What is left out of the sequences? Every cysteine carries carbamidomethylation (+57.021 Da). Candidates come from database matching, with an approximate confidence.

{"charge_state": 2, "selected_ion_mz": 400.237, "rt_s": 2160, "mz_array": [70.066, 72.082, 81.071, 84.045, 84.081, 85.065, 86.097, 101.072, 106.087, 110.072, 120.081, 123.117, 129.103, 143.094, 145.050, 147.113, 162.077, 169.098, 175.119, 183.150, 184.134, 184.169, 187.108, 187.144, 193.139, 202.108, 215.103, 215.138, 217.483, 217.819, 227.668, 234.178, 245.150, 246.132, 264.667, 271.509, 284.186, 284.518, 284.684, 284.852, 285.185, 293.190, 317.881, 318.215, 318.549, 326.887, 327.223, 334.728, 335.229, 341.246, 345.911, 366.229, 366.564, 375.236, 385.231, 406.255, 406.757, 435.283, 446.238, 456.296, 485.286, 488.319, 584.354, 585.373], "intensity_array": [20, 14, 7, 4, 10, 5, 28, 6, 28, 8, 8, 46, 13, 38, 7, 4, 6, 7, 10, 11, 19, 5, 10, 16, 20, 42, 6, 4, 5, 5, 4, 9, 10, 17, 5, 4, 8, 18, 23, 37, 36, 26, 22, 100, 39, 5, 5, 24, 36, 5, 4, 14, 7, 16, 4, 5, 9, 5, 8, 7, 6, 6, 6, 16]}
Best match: VDPITVR
Estimated probability: 0.20
Runners-up: VDPTVLR (confidence 0.10)
The evidence is split between these peptides.
Explained peaks (best match): 70.066 [P immonium], 72.082 [V immonium], 86.097 [L/I immonium], 175.119 [y1], 187.108 [a2], 215.103 [b2], 284.186 [y5-18^2+], 293.190 [y5^2+], 375.236 [y3], 488.319 [y4], 585.373 [y5]

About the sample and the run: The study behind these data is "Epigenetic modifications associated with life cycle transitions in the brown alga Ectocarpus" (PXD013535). The biological material was derived from Ectocarpus siliculosus. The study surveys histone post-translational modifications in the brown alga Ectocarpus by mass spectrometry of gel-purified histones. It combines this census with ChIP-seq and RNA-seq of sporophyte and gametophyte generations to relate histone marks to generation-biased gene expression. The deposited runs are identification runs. Proteins were proteolysed with trypsin. Mass spectrometer Q Exactive HF-X, fragmentation HCD.